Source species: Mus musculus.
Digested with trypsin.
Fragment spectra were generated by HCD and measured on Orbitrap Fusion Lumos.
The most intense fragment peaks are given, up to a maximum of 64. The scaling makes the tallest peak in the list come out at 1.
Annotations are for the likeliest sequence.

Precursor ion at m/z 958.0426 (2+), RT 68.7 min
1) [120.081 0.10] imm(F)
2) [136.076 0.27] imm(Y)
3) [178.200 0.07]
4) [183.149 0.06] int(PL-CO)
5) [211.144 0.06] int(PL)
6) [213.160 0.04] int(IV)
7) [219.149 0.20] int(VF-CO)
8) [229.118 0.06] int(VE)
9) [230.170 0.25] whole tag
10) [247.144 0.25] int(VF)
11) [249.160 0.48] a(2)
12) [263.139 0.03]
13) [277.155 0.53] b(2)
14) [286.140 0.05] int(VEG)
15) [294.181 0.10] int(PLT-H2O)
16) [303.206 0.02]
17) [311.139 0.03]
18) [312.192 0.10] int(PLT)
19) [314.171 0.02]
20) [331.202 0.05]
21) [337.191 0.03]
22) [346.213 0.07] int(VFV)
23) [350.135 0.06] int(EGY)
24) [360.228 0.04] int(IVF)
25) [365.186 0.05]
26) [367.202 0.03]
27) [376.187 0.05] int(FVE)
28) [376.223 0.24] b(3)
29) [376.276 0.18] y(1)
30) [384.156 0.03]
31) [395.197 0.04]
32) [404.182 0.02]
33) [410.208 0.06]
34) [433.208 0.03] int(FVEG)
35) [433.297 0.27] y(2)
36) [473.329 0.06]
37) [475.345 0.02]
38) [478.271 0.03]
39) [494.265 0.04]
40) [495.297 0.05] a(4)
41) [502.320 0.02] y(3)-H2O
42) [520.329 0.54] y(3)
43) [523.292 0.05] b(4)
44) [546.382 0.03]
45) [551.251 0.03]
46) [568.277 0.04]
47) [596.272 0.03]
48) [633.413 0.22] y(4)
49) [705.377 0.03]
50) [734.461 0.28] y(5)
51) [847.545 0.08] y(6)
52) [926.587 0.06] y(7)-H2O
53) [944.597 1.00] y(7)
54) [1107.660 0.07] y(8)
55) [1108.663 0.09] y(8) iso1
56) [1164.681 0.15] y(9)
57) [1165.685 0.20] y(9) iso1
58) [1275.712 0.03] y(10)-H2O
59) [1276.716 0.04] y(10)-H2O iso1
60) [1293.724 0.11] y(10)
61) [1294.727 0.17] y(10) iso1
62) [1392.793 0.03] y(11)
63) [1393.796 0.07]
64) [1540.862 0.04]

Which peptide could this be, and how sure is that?
#1 YIVFVEGYPLTISGK[TMT6plex] [firm]

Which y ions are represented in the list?
y1, y2, y3, y4, y5, y6, y7, y8, y9, y10 and y11.

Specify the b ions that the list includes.
b2, b3 and b4.

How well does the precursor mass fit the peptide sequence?
Using the theoretical m/z of 958.0425, one obtains an error of +0.1 ppm.

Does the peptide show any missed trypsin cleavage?
No.